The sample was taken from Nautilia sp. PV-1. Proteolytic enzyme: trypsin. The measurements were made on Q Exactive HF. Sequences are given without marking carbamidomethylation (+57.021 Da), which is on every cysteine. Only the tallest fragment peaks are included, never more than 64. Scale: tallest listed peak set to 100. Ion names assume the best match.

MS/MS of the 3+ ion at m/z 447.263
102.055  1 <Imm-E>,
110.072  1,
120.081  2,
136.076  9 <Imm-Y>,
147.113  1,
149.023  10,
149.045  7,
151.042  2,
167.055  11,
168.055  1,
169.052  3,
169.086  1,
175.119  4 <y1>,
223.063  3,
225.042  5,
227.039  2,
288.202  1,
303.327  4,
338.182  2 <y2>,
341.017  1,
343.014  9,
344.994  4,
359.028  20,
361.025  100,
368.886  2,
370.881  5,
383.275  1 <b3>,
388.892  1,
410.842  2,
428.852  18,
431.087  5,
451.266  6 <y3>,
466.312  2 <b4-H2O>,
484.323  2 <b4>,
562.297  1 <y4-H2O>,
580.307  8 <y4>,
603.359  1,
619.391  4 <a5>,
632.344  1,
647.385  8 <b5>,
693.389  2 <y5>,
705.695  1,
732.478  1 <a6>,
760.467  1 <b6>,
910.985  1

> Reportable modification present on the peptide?
No, there is none to report.

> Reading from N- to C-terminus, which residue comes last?
R = arginine.

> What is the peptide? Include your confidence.
RIITYLELYR
Probability correct: 99%
Close rivals: n/a